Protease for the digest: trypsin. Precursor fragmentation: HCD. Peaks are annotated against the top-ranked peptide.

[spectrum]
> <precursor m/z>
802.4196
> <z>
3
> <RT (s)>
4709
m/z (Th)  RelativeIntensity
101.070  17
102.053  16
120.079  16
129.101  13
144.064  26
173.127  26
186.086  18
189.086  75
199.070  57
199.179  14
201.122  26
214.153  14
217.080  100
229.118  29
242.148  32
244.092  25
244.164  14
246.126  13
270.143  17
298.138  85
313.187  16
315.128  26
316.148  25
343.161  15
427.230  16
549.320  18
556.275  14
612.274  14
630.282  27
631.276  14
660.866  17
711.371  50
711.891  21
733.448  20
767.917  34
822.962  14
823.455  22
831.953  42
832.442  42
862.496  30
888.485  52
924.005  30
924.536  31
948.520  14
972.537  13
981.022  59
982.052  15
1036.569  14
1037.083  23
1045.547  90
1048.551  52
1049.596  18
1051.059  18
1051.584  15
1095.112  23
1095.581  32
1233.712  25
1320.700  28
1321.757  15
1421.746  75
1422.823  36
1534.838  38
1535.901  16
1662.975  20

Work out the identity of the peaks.
y4 = 549.32, y8 = 1048.55, y11 +SGK = 1320.70, y11^2+ = 660.87, y12 +T = 1421.75, y12^2+ = 711.37, y13 +I = 1534.84, y13^2+ = 767.92, y14^2+ +Q = 831.95, y15^2+ +I = 888.49, y16^2+ +A = 924.01, y17^2+ +N = 981.02, y18^2+ +E = 1045.55, b2 +DT = 217.08, b3 +V = 316.15, b6 +ENA = 630.28, b2-H2O = 199.07, b3-H2O = 298.14, a2 = 189.09, int TV-CO = 173.13, int NA = 186.09, int TV = 201.12, int IQ-CO = 214.15, int VE = 229.12, int IQ = 242.15, int EN = 244.09, int AIQ = 313.19, int ENA = 315.13, int VEN = 343.16, int NAIQ = 427.23, imm. Q = 101.07, imm. E = 102.05, imm. F = 120.08

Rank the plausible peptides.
{"DTVENAIQITSGKWEAINIFR": 0.99}

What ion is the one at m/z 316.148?
m/z 316.148 is b3: the first 3 residues (DTV), charge 1+.

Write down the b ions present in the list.
b2, b3 and b6.

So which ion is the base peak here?
m/z 217.080 is identified as b2, representing the first 2 residues (DT), charge 1+.

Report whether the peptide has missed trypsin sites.
Cleavage was missed after K13, for a total of 1.